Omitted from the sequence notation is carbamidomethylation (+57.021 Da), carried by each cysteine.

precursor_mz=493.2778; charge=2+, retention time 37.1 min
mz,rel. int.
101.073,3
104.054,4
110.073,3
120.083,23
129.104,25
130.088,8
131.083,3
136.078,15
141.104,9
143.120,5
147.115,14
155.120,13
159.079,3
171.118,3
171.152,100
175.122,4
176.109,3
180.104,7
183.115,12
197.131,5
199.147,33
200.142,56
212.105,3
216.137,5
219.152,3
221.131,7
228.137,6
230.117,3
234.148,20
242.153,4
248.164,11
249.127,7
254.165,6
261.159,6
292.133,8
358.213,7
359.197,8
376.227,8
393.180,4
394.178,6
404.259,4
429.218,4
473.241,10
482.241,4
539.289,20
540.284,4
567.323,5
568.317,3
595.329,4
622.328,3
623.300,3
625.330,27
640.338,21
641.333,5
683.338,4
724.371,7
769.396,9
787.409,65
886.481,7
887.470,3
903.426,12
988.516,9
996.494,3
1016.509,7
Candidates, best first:
  VVFTYQTK (confidence 99%)
PTMs: none
Theoretical neutral mass: 984.5280 Da
Precursor error: +13.2 ppm
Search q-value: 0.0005
Marked peaks: 171.152 [a2], 787.409 [y6], 199.147 [b2], 129.104 [y1-18], 120.083 [imm(F)], 640.338 [y5], 539.289 [y4], 136.078 [imm(Y)], 147.115 [y1], 248.164 [y2], 769.396 [y6-18], 292.133 [int YQ], 359.197 [y3-17], 130.088 [y1-17], 376.227 [y3], 886.481 [y7], 358.213 [y3-18], 249.127 [int FT], 221.131 [int FT-28], 393.180 [int TYQ], 212.105 [int QT-18], 230.117 [int QT], 101.073 [imm(Q)], 622.328 [y5-18]

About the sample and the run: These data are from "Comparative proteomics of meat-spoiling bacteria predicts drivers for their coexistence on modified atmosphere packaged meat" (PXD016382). Proteins were cut into peptides with trypsin. Note that the data were acquired on Q Exactive HF-X with HCD fragmentation.